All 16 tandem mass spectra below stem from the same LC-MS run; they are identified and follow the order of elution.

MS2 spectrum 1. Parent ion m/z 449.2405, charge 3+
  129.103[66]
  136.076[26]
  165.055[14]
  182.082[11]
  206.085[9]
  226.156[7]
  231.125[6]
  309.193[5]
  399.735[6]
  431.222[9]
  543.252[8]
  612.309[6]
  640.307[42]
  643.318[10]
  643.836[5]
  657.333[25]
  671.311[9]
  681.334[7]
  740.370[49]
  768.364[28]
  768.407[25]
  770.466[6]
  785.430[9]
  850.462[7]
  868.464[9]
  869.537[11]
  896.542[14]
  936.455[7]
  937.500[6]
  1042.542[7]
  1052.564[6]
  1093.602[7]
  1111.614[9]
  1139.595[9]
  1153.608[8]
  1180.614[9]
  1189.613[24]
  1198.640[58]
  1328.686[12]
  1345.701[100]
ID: RPRPGTGQSRSF
Confidence: fairly high
Could also be: none close
Modified residues: none
Monoisotopic mass: 1344.7011 Da
Order taken from the database: P2-R3, P4-T6, G7-Q8, S11-F12
Marked peaks:
- 1189.613: y11
- 936.455: y9
- 1093.602: b10
- 681.334: y6
- 850.462: b8
- 937.500: b9

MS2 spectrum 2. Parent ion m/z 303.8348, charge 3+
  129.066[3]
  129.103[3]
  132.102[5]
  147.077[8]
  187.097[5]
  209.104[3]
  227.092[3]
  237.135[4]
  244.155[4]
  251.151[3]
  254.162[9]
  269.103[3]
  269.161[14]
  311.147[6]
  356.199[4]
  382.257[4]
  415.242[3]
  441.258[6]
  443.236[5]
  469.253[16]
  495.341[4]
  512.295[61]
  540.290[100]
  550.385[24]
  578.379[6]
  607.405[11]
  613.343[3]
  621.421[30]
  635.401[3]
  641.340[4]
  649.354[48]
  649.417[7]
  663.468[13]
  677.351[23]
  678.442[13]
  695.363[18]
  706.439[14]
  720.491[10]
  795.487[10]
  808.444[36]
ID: TPRSGAAHL
Confidence: fairly high
Could also be: none close
Modified residues: none
Monoisotopic mass: 908.4828 Da
Order taken from the database: R3-A7
Marked peaks:
- 808.444: y8
- 269.161: y2
- 132.102: y1
- 356.199: y7^2
- 641.340: b7
- 251.151: y2-H2O
- 613.343: a7

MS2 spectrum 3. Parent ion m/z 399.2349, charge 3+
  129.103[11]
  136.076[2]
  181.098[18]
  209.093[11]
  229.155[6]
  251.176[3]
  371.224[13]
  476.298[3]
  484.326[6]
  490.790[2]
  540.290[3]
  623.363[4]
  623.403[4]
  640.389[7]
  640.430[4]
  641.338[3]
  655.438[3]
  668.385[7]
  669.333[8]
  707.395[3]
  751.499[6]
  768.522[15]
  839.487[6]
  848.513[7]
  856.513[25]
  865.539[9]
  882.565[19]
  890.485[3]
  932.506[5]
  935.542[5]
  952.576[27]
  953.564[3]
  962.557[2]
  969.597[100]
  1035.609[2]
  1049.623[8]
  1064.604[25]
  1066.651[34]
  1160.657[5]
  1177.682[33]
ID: EPSNKRVRPL
Confidence: high
Could also be: none close
Modified residues: none
Monoisotopic mass: 1194.6833 Da
Order taken from the database: V7-R8
Marked peaks:
- 969.597: y8
- 1066.651: y9
- 952.576: y8-NH3
- 1064.604: b9
- 882.565: y7
- 768.522: y6
- 209.093: b2-H2O
- 865.539: y7-NH3
- 1049.623: y9-NH3
- 751.499: y6-NH3
- 484.326: y4
- 229.155: y2
- 623.403: y5-NH3
- 640.430: y5
- 476.298: y8-H2O^2

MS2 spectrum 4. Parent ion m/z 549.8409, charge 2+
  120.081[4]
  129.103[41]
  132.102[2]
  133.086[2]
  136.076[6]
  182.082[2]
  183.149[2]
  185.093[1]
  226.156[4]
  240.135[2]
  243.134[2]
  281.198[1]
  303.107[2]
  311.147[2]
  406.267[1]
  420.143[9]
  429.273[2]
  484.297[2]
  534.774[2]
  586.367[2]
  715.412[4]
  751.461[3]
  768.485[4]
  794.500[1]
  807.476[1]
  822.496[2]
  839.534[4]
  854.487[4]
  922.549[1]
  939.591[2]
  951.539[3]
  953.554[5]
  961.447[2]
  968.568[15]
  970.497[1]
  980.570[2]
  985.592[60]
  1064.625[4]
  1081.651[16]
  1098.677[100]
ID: KVREVRAQL
Confidence: fairly high
Could also be: none close
Modified residues: none
Monoisotopic mass: 1097.6669 Da
Order taken from the database: K1-R3, V5-R6
Marked peaks:
- 1098.677: precursor
- 953.554: y8-NH3
- 854.487: y7-NH3
- 839.534: b7
- 715.412: y6
- 768.485: b6
- 751.461: b6-NH3
- 132.102: y1
- 822.496: b7-NH3
- 586.367: y5
- 484.297: b8^2
- 243.134: y2-NH3

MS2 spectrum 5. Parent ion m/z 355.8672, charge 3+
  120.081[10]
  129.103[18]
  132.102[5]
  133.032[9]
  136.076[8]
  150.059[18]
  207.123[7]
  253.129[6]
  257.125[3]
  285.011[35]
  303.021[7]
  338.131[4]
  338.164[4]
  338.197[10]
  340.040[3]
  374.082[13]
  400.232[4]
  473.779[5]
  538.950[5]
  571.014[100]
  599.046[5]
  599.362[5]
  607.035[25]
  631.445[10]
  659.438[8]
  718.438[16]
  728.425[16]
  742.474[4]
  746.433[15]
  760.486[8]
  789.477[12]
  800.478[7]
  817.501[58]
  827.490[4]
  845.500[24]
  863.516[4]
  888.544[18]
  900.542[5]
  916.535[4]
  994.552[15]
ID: AGEKRKFVM
Confidence: fairly high
Could also be: none close
Modified residues: none
Monoisotopic mass: 1064.5801 Da
Order taken from the database: G2-V8
Marked peaks:
- 888.544: a8
- 150.059: y1
- 994.552: y8
- 120.081: Imm-F
- 400.232: b7-H2O^2
- 916.535: b8

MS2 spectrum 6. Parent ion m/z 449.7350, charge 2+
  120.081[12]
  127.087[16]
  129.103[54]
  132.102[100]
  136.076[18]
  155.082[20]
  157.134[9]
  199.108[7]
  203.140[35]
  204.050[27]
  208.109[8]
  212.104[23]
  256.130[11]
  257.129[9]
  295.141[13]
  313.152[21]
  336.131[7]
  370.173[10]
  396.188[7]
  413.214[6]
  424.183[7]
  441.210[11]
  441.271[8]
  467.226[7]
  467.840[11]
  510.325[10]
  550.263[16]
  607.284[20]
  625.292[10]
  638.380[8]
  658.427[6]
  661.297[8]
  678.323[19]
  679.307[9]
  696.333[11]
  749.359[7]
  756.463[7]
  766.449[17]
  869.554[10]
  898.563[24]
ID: GPTPNTGAAL
Confidence: high
Could also be: none close
Modified residues: none
Monoisotopic mass: 897.4556 Da
Order taken from the database: G1-P2, P4-N5, T6-G7
Marked peaks:
- 132.102: y1
- 203.140: y2
- 212.104: PN internal
- 313.152: TPN internal
- 607.284: b7-H2O
- 155.082: b2
- 678.323: b8-H2O
- 127.087: a2
- 550.263: b6-H2O
- 295.141: TPN-H2O internal
- 441.210: PNTGA internal
- 256.130: b3
- 696.333: b8
- 625.292: b7
- 370.173: PNTG internal
- 679.307: b8-NH3
- 199.108: PT internal
- 749.359: b9-H2O
- 467.226: b5

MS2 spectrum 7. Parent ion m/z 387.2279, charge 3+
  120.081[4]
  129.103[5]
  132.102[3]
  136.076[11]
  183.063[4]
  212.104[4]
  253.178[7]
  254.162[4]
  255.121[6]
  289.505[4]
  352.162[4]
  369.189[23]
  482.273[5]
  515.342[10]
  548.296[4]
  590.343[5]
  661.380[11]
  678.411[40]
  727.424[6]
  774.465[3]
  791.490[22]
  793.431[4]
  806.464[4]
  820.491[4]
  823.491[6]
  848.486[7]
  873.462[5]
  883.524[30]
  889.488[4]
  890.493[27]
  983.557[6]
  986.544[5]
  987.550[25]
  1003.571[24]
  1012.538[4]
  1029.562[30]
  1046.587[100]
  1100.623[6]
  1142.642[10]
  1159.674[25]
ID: RPDLARRYL
Confidence: high
Could also be: none close
Modified residues: none
Monoisotopic mass: 1158.6622 Da
Order taken from the database: A5-Y8
Marked peaks:
- 678.411: y5
- 1159.674: precursor
- 1003.571: y8
- 369.189: b3
- 791.490: y6
- 136.076: Imm-Y
- 661.380: y5-NH3
- 848.486: b7-NH3
- 482.273: b4
- 590.343: y4-NH3
- 986.544: y8-NH3
- 352.162: b3-NH3
- 254.162: b2
- 889.488: y7-NH3
- 132.102: y1
- 774.465: y6-NH3

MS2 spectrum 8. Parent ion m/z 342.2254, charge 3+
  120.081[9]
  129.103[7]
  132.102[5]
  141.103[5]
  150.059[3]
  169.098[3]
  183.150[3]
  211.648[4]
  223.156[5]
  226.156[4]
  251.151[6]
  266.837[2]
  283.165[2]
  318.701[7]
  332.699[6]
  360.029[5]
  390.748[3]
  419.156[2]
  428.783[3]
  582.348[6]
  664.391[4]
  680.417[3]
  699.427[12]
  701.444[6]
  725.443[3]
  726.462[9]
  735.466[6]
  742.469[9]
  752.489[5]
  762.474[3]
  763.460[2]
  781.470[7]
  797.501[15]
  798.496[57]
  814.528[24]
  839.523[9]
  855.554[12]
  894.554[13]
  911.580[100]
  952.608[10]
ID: IPATRRVVL
Confidence: fairly high
Could also be: none close
Modified residues: none
Monoisotopic mass: 1023.6553 Da
Order taken from the database: A3-V8
Marked peaks:
- 911.580: y8
- 814.528: y7
- 797.501: y7-NH3
- 894.554: y8-NH3
- 726.462: y6-NH3
- 582.348: PATRR internal
- 132.102: y1
- 141.103: PA-CO internal
- 183.150: a2
- 169.098: PA internal

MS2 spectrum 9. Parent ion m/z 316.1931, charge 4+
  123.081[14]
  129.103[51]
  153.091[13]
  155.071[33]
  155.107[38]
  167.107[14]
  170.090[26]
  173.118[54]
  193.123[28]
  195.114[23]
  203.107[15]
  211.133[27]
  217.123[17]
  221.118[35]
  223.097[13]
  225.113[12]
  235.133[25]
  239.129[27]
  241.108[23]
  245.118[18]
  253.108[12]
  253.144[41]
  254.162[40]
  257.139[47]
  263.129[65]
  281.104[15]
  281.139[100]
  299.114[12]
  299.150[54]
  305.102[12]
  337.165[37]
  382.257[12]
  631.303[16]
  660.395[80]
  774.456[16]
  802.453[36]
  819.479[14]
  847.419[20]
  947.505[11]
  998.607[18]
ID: RPKPWHKLSL
Confidence: fairly high
Could also be: none close
Modified residues: none
Monoisotopic mass: 1260.7455 Da
Order taken from the database: R1-P2, P4-H6, K7-L10
Marked peaks:
- 254.162: b2
- 802.453: b6
- 774.456: a6
- 382.257: b3

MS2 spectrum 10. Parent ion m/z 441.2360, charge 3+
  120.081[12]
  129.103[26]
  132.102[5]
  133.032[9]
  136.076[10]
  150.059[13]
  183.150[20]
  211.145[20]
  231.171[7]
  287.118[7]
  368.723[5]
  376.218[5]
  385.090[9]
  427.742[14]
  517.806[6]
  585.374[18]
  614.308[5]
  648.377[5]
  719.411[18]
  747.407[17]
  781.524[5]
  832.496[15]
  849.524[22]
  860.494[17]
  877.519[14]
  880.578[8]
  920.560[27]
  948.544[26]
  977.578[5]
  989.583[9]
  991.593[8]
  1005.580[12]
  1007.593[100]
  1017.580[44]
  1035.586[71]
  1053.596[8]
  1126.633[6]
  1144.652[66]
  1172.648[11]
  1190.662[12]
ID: APRRPWLASHM
Confidence: fairly high
Could also be: none close
Modified residues: none
Monoisotopic mass: 1320.6873 Da
Order taken from the database: A1-L7, A8-S9
Marked peaks:
- 1007.593: a9
- 1035.586: b9
- 1144.652: a10
- 1017.580: b9-H2O
- 849.524: a7
- 747.407: b6-NH3
- 860.494: b7-NH3
- 877.519: b7
- 150.059: y1
- 1172.648: b10
- 287.118: y2

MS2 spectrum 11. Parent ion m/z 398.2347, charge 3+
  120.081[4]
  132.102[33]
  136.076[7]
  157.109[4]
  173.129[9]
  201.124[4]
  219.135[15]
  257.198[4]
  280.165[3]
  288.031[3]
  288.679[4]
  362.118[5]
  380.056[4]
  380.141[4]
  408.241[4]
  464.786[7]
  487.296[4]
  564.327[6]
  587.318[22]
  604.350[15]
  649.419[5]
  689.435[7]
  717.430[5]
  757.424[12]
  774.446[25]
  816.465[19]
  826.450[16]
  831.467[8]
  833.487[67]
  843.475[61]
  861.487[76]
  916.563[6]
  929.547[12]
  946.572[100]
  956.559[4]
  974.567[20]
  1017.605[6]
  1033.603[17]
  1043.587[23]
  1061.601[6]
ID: RPRGHLGSLSL
Confidence: high
Could also be: none close
Modified residues: none
Monoisotopic mass: 1191.6836 Da
Order taken from the database: R1-H5
Marked peaks:
- 946.572: a9
- 861.487: b8
- 833.487: a8
- 843.475: b8-H2O
- 132.102: y1
- 774.446: b7
- 1043.587: b10-H2O
- 587.318: b5-NH3
- 974.567: b9
- 1033.603: a10
- 219.135: y2
- 604.350: b5
- 757.424: b7-NH3
- 689.435: a6
- 1061.601: b10
- 717.430: b6
- 201.124: y2-H2O
- 956.559: b9-H2O

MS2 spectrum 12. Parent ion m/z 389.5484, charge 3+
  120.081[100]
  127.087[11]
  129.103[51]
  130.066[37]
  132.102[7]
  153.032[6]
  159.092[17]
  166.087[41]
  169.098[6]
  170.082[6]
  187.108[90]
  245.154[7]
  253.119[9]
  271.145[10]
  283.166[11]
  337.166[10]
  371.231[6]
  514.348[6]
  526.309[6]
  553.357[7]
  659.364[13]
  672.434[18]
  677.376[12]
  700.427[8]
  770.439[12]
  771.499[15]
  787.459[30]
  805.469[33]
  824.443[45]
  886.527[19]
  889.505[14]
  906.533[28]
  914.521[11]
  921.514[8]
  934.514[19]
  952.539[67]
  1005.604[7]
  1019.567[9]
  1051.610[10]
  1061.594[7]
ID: DVKTRKWSF
Confidence: high
Could also be: none close
Modified residues: none
Monoisotopic mass: 1165.6244 Da
Order taken from the database: T4-W7
Marked peaks:
- 120.081: Imm-F
- 187.108: a2
- 952.539: y7
- 824.443: y6
- 166.087: y1
- 886.527: a7
- 159.092: Imm-W
- 914.521: b7
- 1051.610: y8
- 253.119: y2
- 526.309: y8^2
- 514.348: KTRK internal

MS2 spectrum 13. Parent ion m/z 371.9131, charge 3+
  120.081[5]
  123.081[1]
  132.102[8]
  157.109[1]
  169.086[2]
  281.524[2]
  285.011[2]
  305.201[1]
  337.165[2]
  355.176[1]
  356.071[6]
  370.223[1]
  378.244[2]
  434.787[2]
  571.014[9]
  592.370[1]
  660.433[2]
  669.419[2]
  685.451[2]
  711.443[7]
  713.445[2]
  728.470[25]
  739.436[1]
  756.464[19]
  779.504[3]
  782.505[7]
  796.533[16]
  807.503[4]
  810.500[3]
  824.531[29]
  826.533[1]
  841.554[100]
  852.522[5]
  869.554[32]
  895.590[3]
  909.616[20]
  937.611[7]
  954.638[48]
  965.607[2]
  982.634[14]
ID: RPRKAFLLL
Confidence: high
Could also be: none close
Modified residues: none
Monoisotopic mass: 1112.7182 Da
Order taken from the database: R1-A5
Marked peaks:
- 841.554: a7
- 954.638: a8
- 869.554: b7
- 728.470: a6
- 756.464: b6
- 982.634: b8
- 132.102: y1
- 852.522: b7-NH3
- 120.081: Imm-F
- 965.607: b8-NH3
- 713.445: PRKAFL internal
- 739.436: b6-NH3
- 305.201: b5^2
- 370.223: b6-NH3^2
- 592.370: b5-NH3

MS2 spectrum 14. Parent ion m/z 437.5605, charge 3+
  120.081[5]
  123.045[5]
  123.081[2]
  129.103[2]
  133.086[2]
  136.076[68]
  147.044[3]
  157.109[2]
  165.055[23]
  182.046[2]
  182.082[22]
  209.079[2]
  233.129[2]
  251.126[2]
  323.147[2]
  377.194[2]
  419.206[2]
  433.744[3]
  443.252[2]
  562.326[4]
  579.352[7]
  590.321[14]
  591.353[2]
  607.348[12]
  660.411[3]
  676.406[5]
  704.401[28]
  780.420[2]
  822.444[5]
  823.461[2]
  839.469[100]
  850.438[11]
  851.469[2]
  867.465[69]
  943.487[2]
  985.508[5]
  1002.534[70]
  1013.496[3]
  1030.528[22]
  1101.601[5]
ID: RRFFPYYVY
Confidence: high
Could also be: none close
Modified residues: none
Monoisotopic mass: 1309.6608 Da
Order taken from the database: none
Marked peaks:
- 839.469: a6
- 1002.534: a7
- 867.465: b6
- 136.076: Imm-Y
- 704.401: b5
- 182.082: y1
- 1030.528: b7
- 590.321: b4-NH3
- 607.348: b4
- 850.438: b6-NH3
- 579.352: a4
- 120.081: Imm-F
- 676.406: a5
- 1013.496: b7-NH3
- 443.252: b3-NH3
- 157.109: b2^2

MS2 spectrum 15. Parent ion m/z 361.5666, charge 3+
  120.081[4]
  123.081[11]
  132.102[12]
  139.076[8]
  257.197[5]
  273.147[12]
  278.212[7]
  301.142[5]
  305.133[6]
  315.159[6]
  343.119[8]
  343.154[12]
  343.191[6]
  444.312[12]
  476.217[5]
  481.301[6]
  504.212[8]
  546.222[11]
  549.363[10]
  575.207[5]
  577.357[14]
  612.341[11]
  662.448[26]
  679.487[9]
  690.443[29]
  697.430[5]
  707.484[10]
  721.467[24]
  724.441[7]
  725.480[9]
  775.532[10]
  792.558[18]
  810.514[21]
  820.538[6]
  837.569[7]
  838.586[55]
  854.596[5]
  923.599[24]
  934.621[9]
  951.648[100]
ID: MPARRLLLL
Confidence: high
Could also be: none close
Modified residues: none
Monoisotopic mass: 1081.6794 Da
Order taken from the database: A3-R5
Marked peaks:
- 951.648: y8
- 132.102: y1
- 612.341: b5
- 934.621: y8-NH3
- 837.569: y7-NH3
- 481.301: PARR internal
- 854.596: y7

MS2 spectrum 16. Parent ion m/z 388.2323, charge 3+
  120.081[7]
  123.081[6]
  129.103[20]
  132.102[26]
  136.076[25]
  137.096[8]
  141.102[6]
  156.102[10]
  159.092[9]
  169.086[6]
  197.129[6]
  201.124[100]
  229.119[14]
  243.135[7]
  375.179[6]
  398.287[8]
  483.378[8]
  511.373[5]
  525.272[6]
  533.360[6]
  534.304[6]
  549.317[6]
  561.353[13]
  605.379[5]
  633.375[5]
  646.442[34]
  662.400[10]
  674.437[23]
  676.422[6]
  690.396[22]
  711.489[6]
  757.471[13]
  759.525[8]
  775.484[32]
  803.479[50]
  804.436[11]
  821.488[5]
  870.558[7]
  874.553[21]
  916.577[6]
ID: DILKRLYEL
Confidence: fairly high
Could also be: LYSRGLLIDL (very low)
Another sequence also explains some of the peaks.
Modified residues: none
Monoisotopic mass: 1161.6758 Da
Order taken from the database: D1-I2, K4-E8
Marked peaks, assuming the first:
- 201.124: a2
- 803.479: y6-H2O
- 132.102: y1
- 136.076: Imm-Y
- 229.119: b2
- 561.353: KRLY internal
- 398.287: LKR internal
- 243.135: y2-H2O
- 916.577: y7-H2O
- 511.373: ILKR internal
- 821.488: y6

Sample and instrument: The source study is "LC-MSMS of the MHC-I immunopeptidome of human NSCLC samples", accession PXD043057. Sample source (organism): Homo sapiens. Undigested sample; no protease applied. Analysis was carried out on orbitrap.